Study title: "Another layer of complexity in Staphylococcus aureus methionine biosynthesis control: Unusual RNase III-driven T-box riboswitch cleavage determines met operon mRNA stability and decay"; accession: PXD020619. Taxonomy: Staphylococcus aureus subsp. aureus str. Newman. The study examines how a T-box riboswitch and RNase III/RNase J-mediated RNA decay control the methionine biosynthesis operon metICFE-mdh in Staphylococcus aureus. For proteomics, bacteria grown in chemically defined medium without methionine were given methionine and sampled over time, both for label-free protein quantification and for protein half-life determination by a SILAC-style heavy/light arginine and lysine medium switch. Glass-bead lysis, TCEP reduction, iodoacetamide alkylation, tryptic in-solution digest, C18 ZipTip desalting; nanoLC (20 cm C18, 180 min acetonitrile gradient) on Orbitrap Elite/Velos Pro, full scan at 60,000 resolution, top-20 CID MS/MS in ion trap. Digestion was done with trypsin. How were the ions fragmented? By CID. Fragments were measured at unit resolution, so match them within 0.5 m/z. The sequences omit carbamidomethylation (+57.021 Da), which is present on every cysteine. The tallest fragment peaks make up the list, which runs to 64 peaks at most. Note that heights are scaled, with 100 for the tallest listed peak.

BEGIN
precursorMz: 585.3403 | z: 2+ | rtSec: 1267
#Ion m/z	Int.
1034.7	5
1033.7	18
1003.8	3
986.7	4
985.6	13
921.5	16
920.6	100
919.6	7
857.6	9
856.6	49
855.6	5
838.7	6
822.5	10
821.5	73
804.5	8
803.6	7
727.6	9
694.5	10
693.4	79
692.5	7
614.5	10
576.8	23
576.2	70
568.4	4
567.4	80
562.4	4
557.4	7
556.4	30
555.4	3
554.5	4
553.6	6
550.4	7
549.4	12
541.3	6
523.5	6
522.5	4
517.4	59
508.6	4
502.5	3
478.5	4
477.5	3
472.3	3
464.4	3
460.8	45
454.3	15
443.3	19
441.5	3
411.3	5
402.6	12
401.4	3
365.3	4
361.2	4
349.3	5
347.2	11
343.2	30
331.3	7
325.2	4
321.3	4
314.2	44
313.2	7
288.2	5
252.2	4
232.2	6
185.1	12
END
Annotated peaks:
y7 920.6
y5 693.4
y6 821.5
precursor-H2O++ 576.2
y8++ 517.4
b7 856.6
y7++ 460.8
y2 314.2
y4 556.4
y3 443.3
y8 1033.7
y7 M+1 921.5
b8 985.6
y1 185.1
y5++ 347.2
b5 614.5
y5 M+1 694.5
y6 M+1 822.5
b7 M+1 857.6
b6 727.6
y6-NH3 804.5
y4 M+1 557.4
b3-H2O 331.3
b7-H2O 838.7
b2-H2O 232.2
y6++ 411.3
y8 M+1 1034.7
b3 349.3
b8 M+1 986.7
a3 321.3
b4 477.5
Proposed sequence: K[Label:13C(6)15N(2)]IVQHLEER[Label:13C(6)15N(4)]
ID confidence: 0.99
Mods: a heavy SILAC label on K1 and a heavy SILAC label on R9
Molecular formula: C38[13C]12H86N10[15N]6O15
Theoretical neutral mass: 1168.6683 Da
Intensity explained: 72%
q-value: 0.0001
Source protein: Uncharacterized protein SAV0385 (SAV0385, P60854)
Taxon: Staphylococcus aureus
Precursor neutral mass: 1168.666 Da